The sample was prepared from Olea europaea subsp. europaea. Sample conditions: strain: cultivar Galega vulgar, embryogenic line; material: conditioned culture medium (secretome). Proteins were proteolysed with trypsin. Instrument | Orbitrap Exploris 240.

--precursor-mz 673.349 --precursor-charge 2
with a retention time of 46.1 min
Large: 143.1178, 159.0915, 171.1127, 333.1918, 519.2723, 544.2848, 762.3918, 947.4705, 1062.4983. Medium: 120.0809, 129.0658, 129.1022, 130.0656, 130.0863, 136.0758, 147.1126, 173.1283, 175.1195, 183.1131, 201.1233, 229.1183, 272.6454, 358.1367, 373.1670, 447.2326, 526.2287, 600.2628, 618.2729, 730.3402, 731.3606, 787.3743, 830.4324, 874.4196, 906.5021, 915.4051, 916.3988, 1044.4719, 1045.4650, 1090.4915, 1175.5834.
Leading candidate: GIIDGQGSVWWK, probability 0.99
Molecular formula: C63H92N16O17
Theoretical neutral mass: 1344.6826 Da
Matched intensity: 60%
Cleavages seen: 7 of 11
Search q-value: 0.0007
Taxon: Olea europaea
What each peak is: y1-H2O 129.1022; y1-NH3 130.0863; a2 143.1178; y1 147.1126; imm(W) 159.0915; b2 171.1127; int(ID-CO) 201.1233; int(ID) 229.1183; y2 333.1918; int(DGQG) 358.1367; int(WW) 373.1670; y3 519.2723; y6 762.3918; y8 947.4705; y9-NH3 1045.4650; y9 1062.4983; y10 1175.5834